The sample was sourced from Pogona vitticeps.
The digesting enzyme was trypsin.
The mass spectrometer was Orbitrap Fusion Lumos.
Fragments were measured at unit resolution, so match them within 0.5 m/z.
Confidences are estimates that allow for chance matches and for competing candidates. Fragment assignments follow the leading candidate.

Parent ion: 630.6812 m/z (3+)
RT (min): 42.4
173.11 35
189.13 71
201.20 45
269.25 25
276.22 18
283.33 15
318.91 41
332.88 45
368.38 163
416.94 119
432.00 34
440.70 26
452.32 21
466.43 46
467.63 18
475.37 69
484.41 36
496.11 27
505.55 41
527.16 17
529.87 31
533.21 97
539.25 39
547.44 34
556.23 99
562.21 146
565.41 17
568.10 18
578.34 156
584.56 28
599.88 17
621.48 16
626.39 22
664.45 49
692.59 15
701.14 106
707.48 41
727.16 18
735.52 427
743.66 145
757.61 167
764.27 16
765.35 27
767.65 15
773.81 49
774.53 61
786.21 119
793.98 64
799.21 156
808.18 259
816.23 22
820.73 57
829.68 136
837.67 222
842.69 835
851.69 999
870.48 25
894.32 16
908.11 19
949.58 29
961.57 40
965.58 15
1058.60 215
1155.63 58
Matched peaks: 189.13 y2 +LG, 276.22 y3 +S, 961.57 y10, 1058.60 y11 +P, 529.87 y11^2+, 1155.63 y12 +P, 452.32 b4, 664.45 b6 +IV, 332.88 b6^2+, 735.52 b7 +A, 368.38 b7^2+, 416.94 b8^2+ +P, 701.14 b14^2+, 757.61 b15^2+ +I, 808.18 b16^2+ +T, 851.69 b17^2+ +S, 547.44 b5-H2O, 799.21 b16-H2O^2+, 842.69 b17-H2O^2+, 707.48 a7, 578.34 y12^2+ or y17^3+
Putative peptide: TGHRIVAPPGGRSNITSLG [very high]
Mods: none; Elemental formula: C80H136N28O25; Mass error: -0.7 ppm; Matched intensity: 66%; Bond coverage: 9 of 18; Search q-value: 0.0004; From protein: Dihydropyrimidinase-related protein 1 isoform X1 (CRMP1, A0ABM5GHC8); Protein positions: 668-686; Residues the ladder does not order: T1-R4, I5-V6, G10-N14, L18-G19